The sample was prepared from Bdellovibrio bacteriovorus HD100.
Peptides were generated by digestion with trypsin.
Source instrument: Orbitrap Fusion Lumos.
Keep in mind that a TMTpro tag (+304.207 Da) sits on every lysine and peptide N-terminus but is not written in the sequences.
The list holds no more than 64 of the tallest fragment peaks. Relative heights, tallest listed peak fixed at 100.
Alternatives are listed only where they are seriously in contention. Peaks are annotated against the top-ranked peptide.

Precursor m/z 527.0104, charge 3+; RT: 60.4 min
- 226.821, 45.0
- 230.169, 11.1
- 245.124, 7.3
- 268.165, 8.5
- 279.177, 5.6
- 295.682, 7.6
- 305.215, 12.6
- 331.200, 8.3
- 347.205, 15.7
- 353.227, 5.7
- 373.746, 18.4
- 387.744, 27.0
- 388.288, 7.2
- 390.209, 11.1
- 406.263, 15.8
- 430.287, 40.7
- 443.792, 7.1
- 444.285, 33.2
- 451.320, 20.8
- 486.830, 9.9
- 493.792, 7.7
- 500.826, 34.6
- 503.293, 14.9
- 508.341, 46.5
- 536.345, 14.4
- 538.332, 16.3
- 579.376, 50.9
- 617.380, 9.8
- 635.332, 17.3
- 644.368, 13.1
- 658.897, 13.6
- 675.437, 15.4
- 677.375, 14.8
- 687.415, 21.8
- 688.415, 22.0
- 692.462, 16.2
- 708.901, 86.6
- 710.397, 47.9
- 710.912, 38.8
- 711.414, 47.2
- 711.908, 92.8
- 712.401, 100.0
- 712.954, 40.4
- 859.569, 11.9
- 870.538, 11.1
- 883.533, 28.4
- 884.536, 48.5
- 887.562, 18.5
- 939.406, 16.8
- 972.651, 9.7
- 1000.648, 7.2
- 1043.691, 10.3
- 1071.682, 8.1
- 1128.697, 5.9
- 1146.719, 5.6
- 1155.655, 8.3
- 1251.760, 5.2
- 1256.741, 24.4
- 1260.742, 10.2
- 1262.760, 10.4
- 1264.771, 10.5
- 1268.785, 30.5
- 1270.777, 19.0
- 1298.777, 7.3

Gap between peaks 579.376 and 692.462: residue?
For a gap of 113.086, the match is leucine or isoleucine (L/I), with residue mass 113.084.

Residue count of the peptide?
Number of residues: 9.

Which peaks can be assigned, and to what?
295.682 b2++ | 305.215 whole tag | 331.200 b3++ | 387.744 b4++ | 444.285 b5++ | 451.320 y1+ | 500.826 b6++ | 508.341 y2+ | 536.345 b7++ | 579.376 y3+ | 644.368 b3-NH3+ | 675.437 y4-NH3+ | 692.462 y4+ | 859.569 a5+ | 870.538 b5-NH3+ | 887.562 b5+ | 972.651 a6+ | 1000.648 b6+ | 1043.691 a7+ | 1071.682 b7+ | 1128.697 b8+

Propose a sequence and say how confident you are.
REALILAGK (0.99)

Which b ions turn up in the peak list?
b2, b3, b4, b5, b6, b7 and b8.

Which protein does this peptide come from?
Efflux transporter (nolG, Q6MIU0), residues 958 to 966.

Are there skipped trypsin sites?
Yes: after R1 (1 in all).

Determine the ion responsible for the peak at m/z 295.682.
The identity of the m/z 295.682 peak is b2++: the first 2 residues (RE), charge 2+.